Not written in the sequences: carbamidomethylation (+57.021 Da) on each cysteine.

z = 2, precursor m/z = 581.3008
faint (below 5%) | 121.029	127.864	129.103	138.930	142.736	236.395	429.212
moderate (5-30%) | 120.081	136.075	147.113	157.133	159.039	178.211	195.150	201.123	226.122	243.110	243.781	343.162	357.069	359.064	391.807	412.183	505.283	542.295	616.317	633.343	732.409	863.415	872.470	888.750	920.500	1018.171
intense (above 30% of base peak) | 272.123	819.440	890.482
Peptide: (carb)-DLASVQNLMK, 0.80
Peak labels: y1 (147.113) | y4 (505.283) | y5 (633.343) | y6 (732.409) | y7 (819.440) | y8 (890.482) | b1 (159.039) | b2 (272.123) | b3 (343.162) | y1-H2O (129.103) | y5-NH3 (616.317) | y8-H2O (872.470) | b4-H2O (412.183) | int. QN (243.110) | int. SVQN (429.212)

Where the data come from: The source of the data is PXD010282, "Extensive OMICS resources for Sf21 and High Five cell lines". The study's record names Spodoptera frugiperda and Trichoplusia ni. Sample details: strain: High Five; material: cells; extract: tryptic peptides, high pH reversed-phase prefractionated; method: MaxQuant Andromeda peak list, HCD FTMS. Proteins were subjected to digestion with trypsin. Note that fragments of known charge are reported as if singly charged.